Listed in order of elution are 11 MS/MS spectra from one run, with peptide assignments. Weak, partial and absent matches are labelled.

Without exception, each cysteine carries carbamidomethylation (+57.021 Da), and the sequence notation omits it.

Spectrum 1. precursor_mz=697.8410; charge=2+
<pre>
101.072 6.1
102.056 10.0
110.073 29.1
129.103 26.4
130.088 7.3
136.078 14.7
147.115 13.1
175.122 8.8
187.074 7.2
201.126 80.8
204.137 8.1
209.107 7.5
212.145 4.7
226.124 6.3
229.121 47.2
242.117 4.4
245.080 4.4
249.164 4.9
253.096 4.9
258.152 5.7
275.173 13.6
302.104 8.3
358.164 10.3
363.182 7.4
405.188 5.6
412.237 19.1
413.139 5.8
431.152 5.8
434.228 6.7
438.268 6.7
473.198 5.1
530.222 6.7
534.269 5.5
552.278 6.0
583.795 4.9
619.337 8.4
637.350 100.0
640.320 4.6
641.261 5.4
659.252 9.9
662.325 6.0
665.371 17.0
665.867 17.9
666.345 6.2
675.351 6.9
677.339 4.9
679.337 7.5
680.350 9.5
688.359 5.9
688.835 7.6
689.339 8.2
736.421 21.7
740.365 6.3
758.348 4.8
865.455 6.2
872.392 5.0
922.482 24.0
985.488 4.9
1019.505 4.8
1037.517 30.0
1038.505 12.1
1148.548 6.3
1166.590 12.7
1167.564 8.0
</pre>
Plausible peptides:
* DLEDGEVPQHAGK	99%
Bonds covered: 11 of 12; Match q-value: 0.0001; Neutral mass: 1393.667 Da; Order not fixed by the main ion series: P8-Q9
Peak identities:
637.35	y6
201.13	a2
229.12	b2
1037.52	y10
110.07	Imm-H
129.10	y1-H2O
922.48	y9
736.42	y7
412.24	y4
275.17	y3
147.12	y1
358.16	b3
102.06	Imm-E
659.25	b6
302.10	int. EDG
689.34	precursor-NH3^2
204.14	y2
688.84	precursor-H2O^2
209.11	int. HA
363.18	int. PQH
130.09	y1-NH3
187.07	int. GE
530.22	b5
1148.55	y11-H2O
865.46	y8
101.07	Imm-Q
258.15	y3-NH3
641.26	b6-H2O
473.20	b4
1019.51	y10-H2O
640.32	y12^2
245.08	int. ED

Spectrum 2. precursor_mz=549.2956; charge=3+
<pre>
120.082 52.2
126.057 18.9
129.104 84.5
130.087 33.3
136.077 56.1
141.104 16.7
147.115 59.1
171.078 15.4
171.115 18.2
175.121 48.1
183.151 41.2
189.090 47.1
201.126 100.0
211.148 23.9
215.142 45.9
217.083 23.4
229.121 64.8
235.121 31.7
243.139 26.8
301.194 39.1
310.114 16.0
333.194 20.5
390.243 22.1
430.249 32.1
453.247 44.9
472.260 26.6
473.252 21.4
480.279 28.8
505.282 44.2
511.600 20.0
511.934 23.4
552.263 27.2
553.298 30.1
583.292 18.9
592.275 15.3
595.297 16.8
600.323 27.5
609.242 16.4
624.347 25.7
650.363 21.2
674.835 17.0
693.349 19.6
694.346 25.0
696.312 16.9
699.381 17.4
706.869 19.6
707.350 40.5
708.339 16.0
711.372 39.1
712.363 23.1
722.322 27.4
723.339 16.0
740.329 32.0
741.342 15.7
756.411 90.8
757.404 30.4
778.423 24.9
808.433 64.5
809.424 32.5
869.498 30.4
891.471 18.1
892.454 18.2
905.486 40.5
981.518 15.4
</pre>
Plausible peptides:
* LPPHGYPLEHPFNK	90%
Bonds covered: 6 of 13; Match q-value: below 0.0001; Neutral mass: 1644.865 Da; Order not fixed by the main ion series: P3-Y6, P7-H10, P11-F12
Peak identities:
129.10	y1-H2O
147.12	y1
136.08	Imm-Y
120.08	Imm-F
505.28	y4
183.15	a2
130.09	y1-NH3
211.15	b2
511.93	y13^3 isotope
511.60	y13^3
693.35	b12^2
981.52	y8

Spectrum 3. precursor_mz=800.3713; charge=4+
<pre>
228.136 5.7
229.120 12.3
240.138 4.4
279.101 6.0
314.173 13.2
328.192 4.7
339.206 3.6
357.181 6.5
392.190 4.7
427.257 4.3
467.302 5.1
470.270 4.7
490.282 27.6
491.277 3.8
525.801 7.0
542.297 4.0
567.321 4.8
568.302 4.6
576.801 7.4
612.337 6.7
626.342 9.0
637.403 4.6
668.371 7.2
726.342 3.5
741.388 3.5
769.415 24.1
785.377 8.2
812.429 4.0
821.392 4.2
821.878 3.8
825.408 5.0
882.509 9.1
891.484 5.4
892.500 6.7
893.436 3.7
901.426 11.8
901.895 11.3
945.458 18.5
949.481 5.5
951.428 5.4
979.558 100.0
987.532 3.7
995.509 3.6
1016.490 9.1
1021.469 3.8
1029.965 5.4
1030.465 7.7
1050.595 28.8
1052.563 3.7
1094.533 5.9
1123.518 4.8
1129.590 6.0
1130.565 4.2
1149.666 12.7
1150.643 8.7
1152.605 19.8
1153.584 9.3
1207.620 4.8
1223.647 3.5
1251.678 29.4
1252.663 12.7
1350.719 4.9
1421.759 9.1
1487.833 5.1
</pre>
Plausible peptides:
* VEVYYDGQWGTVCDDDFSIHAAHVVCR	90%
Bonds covered: 7 of 26; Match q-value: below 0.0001; Neutral mass: 3197.456 Da; Order not fixed by the main ion series: V1-E2, Y4-W9, G10-C13, D14-I19, A22-R27
Peak identities:
229.12	b2
1030.47	y18^2 isotope
949.48	y8
1029.97	y18^2
328.19	b3
821.39	y14^2
812.43	y7
1021.47	y18-NH3^2
741.39	y6

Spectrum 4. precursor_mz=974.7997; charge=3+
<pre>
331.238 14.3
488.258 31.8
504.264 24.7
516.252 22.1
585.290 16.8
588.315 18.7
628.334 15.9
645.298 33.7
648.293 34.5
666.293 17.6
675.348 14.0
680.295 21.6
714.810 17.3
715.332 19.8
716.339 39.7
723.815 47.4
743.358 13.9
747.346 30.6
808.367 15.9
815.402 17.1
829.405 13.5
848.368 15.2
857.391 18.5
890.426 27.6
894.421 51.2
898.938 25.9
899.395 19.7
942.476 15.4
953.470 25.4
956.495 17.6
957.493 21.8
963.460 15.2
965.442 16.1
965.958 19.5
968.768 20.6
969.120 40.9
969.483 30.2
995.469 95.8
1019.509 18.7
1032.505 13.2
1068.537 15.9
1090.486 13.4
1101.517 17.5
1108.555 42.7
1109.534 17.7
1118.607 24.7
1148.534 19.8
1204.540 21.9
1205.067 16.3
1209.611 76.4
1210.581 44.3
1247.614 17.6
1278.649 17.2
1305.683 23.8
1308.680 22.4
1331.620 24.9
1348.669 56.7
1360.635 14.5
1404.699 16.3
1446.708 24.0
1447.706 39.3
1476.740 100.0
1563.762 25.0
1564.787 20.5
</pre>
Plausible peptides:
* EEAGKLDFCDGHSPAVTITFVCPSER	90%
Bonds covered: 14 of 25; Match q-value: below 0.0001; Neutral mass: 2921.377 Da; Order not fixed by the main ion series: E1-K5, C9-H12, P14-A15, P23-R26
Peak identities:
1476.74	y13
995.47	y8
1209.61	y10
894.42	y7
723.82	b13^2
1108.56	y9
969.12	precursor-NH3^3
648.29	y5
488.26	y4
747.35	y6
890.43	b8
1563.76	y14
1308.68	y11
1204.54	y21^2
680.30	b12^2
968.77	precursor-H2O^3
899.40	b17-NH3^2
857.39	b16^2
714.81	b13-H2O^2
628.33	b6
848.37	b16-H2O^2
743.36	b7
1090.49	y19^2

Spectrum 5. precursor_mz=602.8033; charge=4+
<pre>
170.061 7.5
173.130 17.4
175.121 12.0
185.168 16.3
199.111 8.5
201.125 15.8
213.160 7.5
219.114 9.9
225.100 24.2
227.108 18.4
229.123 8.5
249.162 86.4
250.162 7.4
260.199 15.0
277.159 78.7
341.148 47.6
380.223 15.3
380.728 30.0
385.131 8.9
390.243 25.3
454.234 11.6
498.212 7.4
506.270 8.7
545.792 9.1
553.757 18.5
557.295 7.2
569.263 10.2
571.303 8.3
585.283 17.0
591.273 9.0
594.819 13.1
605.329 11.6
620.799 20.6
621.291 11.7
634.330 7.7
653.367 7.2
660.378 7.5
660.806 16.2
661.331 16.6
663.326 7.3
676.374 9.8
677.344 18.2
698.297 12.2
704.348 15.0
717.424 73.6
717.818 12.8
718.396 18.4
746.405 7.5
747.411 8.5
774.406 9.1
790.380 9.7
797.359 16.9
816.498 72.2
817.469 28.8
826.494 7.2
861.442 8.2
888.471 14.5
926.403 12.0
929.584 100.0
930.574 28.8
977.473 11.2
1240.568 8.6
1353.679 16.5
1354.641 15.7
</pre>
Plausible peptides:
* AGGMHHICIEVDNINAAVMDLK	90%
Bonds covered: 10 of 21; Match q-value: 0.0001; Neutral mass: 2407.184 Da; Order not fixed by the main ion series: A1-I7, C8-E10, V11-D12, M19-D20, L21-K22
Peak identities:
553.76	b10^2
660.81	b12^2
704.35	b7
260.20	y2
717.82	b13^2
605.33	y5
676.37	y6
506.27	y4
747.41	y7
861.44	y8

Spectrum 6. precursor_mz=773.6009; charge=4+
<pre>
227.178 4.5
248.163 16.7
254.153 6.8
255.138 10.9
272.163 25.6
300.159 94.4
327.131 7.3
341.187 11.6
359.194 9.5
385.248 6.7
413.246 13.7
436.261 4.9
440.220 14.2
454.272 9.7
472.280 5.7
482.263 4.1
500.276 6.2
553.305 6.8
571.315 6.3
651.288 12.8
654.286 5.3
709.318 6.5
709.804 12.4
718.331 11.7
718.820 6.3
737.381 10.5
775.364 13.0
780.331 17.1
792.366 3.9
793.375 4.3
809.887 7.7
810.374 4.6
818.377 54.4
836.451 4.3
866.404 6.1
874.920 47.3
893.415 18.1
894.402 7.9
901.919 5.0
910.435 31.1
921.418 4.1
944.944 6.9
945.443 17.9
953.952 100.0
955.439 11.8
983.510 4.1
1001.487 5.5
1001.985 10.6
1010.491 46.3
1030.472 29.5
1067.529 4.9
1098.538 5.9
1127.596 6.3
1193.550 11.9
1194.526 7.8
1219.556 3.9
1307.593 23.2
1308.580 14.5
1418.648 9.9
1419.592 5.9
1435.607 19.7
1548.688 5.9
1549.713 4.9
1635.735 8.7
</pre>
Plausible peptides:
* RVPDITECKEEDIMCMYEAEMQWK	60%
Neutral mass: 3090.374 Da
Peak identities:
793.38	b13^2
921.42	y7
792.37	y6

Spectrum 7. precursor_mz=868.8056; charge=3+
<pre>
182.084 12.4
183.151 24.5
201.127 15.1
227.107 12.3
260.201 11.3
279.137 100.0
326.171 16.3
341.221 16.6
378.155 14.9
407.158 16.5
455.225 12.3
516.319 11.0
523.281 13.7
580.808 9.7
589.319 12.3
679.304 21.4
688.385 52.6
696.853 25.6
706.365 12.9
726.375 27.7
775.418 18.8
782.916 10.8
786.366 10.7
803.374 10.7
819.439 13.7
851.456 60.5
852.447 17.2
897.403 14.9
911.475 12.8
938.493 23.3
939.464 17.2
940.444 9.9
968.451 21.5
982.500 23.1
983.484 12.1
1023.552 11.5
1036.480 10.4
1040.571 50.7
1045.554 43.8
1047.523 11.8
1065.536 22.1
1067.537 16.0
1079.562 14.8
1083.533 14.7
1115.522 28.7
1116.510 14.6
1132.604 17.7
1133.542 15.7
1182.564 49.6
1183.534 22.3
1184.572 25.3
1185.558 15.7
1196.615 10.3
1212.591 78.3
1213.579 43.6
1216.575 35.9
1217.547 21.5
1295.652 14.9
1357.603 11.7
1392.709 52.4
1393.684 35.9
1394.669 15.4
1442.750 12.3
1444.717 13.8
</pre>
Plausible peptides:
* VTDHATTALLHYQLPQMPDVVVR	90%
Bonds covered: 6 of 22; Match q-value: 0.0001; Neutral mass: 2603.395 Da; Order not fixed by the main ion series: V1-T2, D3-H4, A5-L10, Y12-Q13, P15-R23
Peak identities:
1040.57	y9
726.38	b13^2
201.13	b2
227.11	b4^2
1023.55	b10
782.92	b14^2
580.81	b11^2

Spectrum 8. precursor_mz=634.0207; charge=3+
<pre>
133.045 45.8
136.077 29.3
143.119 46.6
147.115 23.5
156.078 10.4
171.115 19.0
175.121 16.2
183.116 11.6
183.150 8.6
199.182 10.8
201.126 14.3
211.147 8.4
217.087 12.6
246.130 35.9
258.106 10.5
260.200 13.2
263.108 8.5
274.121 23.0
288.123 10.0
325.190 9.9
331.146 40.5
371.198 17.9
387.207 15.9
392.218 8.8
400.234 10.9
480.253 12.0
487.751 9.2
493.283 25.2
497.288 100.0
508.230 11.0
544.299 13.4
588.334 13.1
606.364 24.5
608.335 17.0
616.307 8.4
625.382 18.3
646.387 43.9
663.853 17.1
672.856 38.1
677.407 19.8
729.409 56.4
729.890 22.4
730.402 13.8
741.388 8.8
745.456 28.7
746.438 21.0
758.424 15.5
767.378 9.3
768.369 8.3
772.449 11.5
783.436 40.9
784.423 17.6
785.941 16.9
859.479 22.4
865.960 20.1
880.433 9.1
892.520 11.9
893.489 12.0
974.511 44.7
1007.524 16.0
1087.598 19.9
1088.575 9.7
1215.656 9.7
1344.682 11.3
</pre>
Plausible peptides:
* LSLEIEQLELQRDSAR	90%
Bonds covered: 8 of 15; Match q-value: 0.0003; Neutral mass: 1899.040 Da; Order not fixed by the main ion series: L1-S2, L3-E4, E9-D13, S14-A15
Peak identities:
729.41	y12^2
974.51	y8
672.86	y11^2
1087.60	y9
784.42	b13^2
663.85	y11-H2O^2
608.34	y10^2
175.12	y1
201.13	b2
544.30	y9^2
183.12	b2-H2O
1344.68	y11
1215.66	y10
487.75	y8^2

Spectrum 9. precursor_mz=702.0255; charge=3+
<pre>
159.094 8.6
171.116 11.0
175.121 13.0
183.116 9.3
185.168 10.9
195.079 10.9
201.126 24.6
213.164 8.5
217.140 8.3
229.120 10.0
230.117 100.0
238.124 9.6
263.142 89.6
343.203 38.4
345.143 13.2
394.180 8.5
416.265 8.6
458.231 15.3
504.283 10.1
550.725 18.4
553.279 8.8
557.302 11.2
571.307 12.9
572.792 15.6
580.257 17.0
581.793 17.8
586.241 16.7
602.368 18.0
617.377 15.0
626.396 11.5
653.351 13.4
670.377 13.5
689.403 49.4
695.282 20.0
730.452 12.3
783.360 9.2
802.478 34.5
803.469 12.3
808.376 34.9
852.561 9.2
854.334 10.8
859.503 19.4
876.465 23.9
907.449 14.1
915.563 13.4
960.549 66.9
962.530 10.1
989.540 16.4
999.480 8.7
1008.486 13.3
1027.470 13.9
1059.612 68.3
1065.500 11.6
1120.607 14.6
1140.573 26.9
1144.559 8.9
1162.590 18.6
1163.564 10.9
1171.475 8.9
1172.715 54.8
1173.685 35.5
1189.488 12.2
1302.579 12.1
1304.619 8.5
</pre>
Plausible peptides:
* EQDHASDAYTALLSSVLQR	90%
Bonds covered: 7 of 18; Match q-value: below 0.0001; Neutral mass: 2103.055 Da; Order not fixed by the main ion series: E1-A8, Y9-A11, S15-V16, L17-Q18
Peak identities:
230.12	a2
689.40	y6
802.48	y7
550.73	b10-H2O^2
602.37	y5
586.24	b11-H2O^2
915.56	y8
345.14	a3
175.12	y1
1189.49	b11
1302.58	b12
854.33	b8
1171.48	b11-H2O
416.27	y3
Probably co-isolated: ISEQIVIGTPGTVLDWCSK (3+, m/z 701.71): b2 201.13, y3 394.18, b4 458.23, y4 580.26, y6 808.38, y7 907.45, y8 1008.49

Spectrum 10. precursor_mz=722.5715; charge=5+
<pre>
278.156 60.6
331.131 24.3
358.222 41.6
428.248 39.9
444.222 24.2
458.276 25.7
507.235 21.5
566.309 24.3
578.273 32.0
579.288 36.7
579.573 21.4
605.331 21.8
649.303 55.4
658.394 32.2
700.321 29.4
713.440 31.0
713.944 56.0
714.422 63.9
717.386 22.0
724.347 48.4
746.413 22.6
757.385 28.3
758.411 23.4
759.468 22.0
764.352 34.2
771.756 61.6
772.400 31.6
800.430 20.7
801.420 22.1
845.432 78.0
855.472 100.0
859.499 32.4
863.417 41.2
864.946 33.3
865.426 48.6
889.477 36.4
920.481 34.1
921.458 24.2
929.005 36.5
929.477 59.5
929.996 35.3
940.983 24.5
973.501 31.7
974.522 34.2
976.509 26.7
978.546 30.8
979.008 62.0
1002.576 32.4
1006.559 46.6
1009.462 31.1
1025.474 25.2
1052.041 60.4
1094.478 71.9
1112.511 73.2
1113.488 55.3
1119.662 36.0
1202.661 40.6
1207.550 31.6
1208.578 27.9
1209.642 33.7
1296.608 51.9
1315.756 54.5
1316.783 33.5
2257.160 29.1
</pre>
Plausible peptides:
* SDLFFHDYSIAPLFVQENYIHVKPVAAGGDMK	90%
Bonds covered: 11 of 31; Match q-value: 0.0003; Neutral mass: 3607.821 Da; Order not fixed by the main ion series: S1-A11, P12-L13, F14-Q16, N18-I20, H21-V22, P24-V25, G28-D30, M31-K32
Peak identities:
845.43	y9
1094.48	b9-H2O
771.76	y21^3
278.16	y2
1052.04	y19^2
649.30	y7
1296.61	b11
920.48	y17-NH3^2
1209.64	y12
864.95	y16^2
578.27	y6
973.50	y10
1207.55	b10-H2O
940.98	b16^2
605.33	y12^2
507.24	y5
800.43	y15^2

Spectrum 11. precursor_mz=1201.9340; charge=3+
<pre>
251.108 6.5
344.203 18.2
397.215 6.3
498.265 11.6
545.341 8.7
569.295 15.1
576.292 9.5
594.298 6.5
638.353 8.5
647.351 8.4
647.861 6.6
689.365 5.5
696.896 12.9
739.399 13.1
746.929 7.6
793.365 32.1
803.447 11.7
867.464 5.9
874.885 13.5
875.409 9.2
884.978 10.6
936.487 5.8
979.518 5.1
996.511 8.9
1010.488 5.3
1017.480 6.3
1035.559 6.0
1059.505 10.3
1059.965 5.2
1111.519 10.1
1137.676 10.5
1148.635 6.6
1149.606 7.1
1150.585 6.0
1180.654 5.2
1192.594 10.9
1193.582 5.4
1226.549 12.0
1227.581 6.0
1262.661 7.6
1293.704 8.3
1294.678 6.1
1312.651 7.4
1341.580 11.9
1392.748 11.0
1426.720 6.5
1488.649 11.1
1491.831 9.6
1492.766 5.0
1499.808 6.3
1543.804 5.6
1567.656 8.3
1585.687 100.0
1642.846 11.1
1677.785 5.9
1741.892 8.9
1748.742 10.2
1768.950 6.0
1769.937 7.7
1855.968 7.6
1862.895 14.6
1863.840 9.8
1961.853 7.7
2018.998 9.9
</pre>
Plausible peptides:
* SYPFVLSANLHGGSLVVNYPFDDDEQGLATYSK	90%
Bonds covered: 15 of 32; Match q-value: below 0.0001; Neutral mass: 3602.780 Da; Order not fixed by the main ion series: S1-V5, L6-L15, V17-N18, G27-L28, Y31-K33
Peak identities:
1585.69	y14
793.37	y14^2
569.30	y5
874.89	y15^2
739.40	y7
1226.55	y11
1341.58	y12
498.27	y4
1488.65	y13
1642.85	b16
1748.74	y15
1111.52	y10
2019.00	b19
576.29	b5-H2O
996.51	y9
1961.85	y17
1855.97	b18
594.30	b5
397.22	y3
867.46	y8
1543.80	b15
689.37	b6-H2O

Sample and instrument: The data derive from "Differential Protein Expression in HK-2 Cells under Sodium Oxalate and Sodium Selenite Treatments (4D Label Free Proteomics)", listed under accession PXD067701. The origin of the sample is Homo sapiens. Experimental condition: strain: HK-2; material: cells. Digestion was done with trypsin. Instrument used: Q Exactive. Fragmentation used: HCD.